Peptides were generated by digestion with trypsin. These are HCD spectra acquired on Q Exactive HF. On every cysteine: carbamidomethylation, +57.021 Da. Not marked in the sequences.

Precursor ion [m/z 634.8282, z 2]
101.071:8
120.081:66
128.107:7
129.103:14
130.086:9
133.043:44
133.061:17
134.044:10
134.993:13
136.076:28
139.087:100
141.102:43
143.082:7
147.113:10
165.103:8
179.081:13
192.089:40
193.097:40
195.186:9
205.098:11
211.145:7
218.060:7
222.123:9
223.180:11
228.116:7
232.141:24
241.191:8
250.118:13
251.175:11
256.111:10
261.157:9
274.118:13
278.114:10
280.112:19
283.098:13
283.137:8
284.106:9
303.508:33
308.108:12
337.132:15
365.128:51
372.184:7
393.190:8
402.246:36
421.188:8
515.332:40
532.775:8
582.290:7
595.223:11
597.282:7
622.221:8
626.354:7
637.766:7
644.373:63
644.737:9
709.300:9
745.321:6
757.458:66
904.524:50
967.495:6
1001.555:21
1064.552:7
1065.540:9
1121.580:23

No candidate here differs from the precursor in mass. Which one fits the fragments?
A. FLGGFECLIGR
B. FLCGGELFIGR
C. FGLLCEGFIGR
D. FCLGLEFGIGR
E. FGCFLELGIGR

E, sequence FGCFLELGIGR. Matched b and y ions by option: 3 for A, 4 for B, 5 for C, 5 for D and 11 for E.

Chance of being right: 99%
Marked peaks: 232.14 y2 +GR, 402.25 y4 +GI, 515.33 y5 +L, 644.37 y6 +E, 757.46 y7 +L, 904.52 y8 +F, 1064.55 y9 +C, 532.78 y9^2, 1121.58 y10 +G, 205.10 b2 +FG, 365.13 b3 +C, 626.35 y6-H2O, 337.13 a3, 421.19 CFL internal, 120.08 Imm-F, 133.04 Imm-C(cam)